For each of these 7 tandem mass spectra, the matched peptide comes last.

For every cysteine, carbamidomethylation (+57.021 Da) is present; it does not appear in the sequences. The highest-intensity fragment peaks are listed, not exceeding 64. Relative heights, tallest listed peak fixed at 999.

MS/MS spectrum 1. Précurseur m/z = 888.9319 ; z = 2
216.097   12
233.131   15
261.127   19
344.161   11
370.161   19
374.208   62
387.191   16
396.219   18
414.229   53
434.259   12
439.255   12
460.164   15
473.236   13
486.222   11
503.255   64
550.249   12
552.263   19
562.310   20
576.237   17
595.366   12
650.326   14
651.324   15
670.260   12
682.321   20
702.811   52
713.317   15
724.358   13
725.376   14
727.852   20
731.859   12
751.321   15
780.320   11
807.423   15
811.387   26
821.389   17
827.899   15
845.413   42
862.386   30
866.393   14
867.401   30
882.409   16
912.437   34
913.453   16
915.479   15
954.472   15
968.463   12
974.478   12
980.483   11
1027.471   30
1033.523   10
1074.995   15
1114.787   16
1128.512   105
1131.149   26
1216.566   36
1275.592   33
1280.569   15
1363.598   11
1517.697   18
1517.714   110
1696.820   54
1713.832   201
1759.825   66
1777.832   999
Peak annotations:
mz,ion
414.23,b4+
845.41,y14++
1216.57,y10+
912.44,y7-NH3+
682.32,y11++
396.22,b4-H2O+
387.19,y3+
216.10,b2+
731.86,y12++
Best hit: SQVVFSAEEHIYPDR, 90%

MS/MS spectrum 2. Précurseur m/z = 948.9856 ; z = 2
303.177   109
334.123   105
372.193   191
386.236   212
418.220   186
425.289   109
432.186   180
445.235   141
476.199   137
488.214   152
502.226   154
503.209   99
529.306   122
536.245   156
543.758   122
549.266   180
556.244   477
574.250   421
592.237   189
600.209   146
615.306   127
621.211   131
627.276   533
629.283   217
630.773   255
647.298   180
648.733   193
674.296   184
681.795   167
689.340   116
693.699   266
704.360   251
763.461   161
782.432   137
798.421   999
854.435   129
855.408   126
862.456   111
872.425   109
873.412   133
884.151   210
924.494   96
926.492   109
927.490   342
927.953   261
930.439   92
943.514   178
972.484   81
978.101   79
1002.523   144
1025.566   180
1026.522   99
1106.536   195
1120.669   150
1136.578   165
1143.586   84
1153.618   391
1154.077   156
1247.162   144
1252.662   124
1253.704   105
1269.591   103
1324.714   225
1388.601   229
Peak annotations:
mz,ion
798.42,y7+
627.28,b6-H2O+
556.24,b5-H2O+
574.25,b5+
1153.62,y11+
372.19,b3+
1025.57,y9+
1136.58,y11-NH3+
1252.66,y12+
303.18,y2+
926.49,y8+
872.43,b9+
Best hit: [Gln->pyro-Glu]-QLFDSAVGAVQPGPMLQR, 90%

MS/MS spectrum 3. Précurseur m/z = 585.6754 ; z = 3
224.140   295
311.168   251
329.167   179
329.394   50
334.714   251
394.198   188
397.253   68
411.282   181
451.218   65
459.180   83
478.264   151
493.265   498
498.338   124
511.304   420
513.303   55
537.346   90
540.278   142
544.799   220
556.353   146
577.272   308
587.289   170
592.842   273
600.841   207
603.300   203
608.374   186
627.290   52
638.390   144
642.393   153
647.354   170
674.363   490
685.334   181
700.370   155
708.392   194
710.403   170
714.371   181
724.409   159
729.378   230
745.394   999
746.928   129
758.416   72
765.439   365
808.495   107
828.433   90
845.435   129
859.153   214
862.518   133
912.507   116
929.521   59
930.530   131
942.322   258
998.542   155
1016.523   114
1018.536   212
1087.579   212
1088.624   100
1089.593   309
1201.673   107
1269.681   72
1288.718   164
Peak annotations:
mz,ion
745.39,y6+
674.36,y5+
511.30,y4+
1087.58,y10+
600.84,y11++
708.39,y13++
329.17,y5-NH3++
998.54,y9-H2O+
912.51,y8-NH3+
808.50,b8-H2O+
537.35,b5-H2O+
1269.68,y12-H2O+
929.52,y8+
Best hit: LIIQSLASAIAYLHNK, 90%

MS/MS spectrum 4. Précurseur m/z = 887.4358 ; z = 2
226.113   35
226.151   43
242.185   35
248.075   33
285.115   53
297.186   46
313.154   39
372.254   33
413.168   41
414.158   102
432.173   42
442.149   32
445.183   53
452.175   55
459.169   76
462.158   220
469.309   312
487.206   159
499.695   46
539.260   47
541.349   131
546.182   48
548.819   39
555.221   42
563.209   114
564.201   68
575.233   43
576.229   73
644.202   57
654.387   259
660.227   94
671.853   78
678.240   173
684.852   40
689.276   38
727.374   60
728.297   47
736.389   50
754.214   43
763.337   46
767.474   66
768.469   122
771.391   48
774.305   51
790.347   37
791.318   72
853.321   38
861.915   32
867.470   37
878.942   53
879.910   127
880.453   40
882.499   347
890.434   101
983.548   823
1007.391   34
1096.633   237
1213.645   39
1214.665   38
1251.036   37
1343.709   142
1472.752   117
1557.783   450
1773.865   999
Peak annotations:
mz,ion
1773.87,parent+
983.55,y9+
1557.78,y14+
882.50,y8+
469.31,y4+
654.39,y6+
1096.63,y10+
678.24,b6+
563.21,b5+
414.16,b4-H2O+
660.23,b6-H2O+
671.85,y12++
791.32,b7+
767.47,y7+
727.37,y13-NH3++
774.31,b7-NH3+
546.18,b5-NH3+
226.15,y2-H2O+
432.17,b4+
548.82,y10++
1007.39,b9+
372.25,y3+
Best hit: SESQMDITDINAPKPK, 99%

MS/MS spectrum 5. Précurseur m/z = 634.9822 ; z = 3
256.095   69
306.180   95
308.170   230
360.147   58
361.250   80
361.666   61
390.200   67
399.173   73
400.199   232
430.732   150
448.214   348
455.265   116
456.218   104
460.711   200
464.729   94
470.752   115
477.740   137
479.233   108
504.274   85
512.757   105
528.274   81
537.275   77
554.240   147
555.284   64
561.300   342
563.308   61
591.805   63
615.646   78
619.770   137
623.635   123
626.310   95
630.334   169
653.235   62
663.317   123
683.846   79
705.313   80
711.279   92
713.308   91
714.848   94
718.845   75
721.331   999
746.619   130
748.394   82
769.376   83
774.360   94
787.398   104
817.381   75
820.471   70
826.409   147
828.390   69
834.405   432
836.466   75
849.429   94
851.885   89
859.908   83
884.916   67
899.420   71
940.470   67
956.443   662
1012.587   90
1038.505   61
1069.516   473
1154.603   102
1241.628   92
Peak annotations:
mz,ion
721.33,y6+
956.44,b8+
1069.52,b9+
834.41,y7+
448.21,y4+
561.30,y5+
663.32,b6-NH3+
817.38,y7-NH3+
390.20,int. FEL
591.81,b10++
Best hit: GLKHEDFELLCLDGTR, 90%

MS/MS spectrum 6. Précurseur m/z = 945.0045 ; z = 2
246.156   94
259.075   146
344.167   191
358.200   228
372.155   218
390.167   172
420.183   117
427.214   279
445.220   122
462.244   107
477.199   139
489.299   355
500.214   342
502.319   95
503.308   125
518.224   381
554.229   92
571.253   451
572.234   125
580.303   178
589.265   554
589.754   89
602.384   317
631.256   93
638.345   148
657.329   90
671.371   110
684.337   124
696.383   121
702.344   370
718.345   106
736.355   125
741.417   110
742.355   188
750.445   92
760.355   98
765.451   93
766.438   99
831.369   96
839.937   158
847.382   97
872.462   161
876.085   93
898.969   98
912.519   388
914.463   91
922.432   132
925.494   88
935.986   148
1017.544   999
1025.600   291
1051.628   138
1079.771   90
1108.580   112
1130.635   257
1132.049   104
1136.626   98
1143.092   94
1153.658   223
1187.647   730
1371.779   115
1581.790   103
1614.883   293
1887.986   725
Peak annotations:
mz,ion
1017.54,y9+
1187.65,y11+
589.27,b5+
571.25,b5-H2O+
518.22,b4+
702.34,b6+
500.21,b4-H2O+
1130.64,y10+
372.16,b3-H2O+
742.36,b7-NH3+
390.17,b3+
872.46,b8+
638.35,b6-CH4SO+
935.99,parent-H2O++
259.08,b2-H2O+
572.23,b5-NH3+
684.34,b6-H2O+
1371.78,y13+
741.42,y14-H2O++
502.32,y4+
925.49,b9-H2O+
Best hit: EM[Oxidation]LQALGLASIDELIEK, 90%

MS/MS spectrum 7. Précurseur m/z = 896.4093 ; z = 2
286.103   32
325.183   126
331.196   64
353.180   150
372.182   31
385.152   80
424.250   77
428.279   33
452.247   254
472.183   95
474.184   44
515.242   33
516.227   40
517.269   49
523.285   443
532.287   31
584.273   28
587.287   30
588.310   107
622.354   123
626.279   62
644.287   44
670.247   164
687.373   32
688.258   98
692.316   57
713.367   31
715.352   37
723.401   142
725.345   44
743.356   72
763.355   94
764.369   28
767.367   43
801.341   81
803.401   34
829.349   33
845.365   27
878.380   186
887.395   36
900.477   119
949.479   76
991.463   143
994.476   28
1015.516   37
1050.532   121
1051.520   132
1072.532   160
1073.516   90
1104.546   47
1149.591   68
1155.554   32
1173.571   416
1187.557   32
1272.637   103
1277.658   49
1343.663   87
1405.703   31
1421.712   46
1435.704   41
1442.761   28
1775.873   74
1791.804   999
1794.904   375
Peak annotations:
mz,ion
1791.80,parent+
878.38,y7+
670.25,b6-H2O+
991.46,y8+
688.26,b6+
472.18,b4+
763.36,y6+
801.34,b7+
385.15,b3+
692.32,y5+
1104.55,y9+
887.40,parent-H2O++
532.29,y4+
Best hit: [Gln->pyro-Glu]-QCLSSELLDACTFHK, 99%

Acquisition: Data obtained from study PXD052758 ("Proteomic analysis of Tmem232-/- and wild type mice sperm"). Source species: Mus musculus. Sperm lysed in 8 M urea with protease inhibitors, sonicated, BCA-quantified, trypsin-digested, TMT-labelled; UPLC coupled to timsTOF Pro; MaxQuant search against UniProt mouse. The proteins were cleaved with trypsin. The peptides were measured on timsTOF Pro. These are deconvoluted peaks, so an ion of higher charge, the precursor included, can appear at its 1+ m/z.